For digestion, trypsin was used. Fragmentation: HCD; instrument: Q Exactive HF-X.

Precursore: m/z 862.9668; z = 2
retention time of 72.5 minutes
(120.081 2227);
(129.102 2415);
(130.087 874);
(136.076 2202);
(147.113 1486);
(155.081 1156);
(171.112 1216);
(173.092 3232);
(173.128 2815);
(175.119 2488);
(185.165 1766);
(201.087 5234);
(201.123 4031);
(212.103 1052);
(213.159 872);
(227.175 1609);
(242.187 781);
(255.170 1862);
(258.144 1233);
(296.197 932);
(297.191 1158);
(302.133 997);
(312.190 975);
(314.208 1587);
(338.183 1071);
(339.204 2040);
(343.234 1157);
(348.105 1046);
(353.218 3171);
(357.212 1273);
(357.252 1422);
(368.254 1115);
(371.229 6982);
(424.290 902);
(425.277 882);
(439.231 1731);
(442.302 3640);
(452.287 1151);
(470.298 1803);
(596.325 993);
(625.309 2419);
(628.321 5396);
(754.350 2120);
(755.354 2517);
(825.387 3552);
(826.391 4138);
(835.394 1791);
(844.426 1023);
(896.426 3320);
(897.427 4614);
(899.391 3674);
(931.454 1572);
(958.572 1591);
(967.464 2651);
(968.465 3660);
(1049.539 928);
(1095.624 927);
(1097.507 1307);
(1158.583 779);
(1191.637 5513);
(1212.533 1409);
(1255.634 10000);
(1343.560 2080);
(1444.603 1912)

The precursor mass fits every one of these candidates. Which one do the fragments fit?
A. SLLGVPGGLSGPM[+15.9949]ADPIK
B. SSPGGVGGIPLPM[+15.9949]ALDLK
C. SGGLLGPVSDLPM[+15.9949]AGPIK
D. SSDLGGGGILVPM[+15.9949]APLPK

A, namely SLLGVPGGLSGPM[+15.9949]ADPIK. Matched b and y ions by option: 11 for A, 1 for B, 2 for C and 2 for D.

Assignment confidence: 0.99
Peak identities:
- 1255.634: y13
- 371.229: b4
- 1191.637: y13-CH4SO
- 628.321: y13 2+
- 201.123: b2
- 442.302: a5
- 353.218: b4-H2O
- 173.128: a2
- 129.102: y1-H2O
- 470.298: b5
- 314.208: b3
- 931.454: y9
- 147.113: y1
- 357.252: y3
- 258.144: internal GLS
- 343.234: a4
- 452.287: b5-H2O
- 212.103: internal PGG
- 844.426: y8
- 596.325: y13-CH4SO 2+
- 296.197: b3-H2O
- 130.087: y1-NH3
- 242.187: y2-H2O
- 1158.583: y12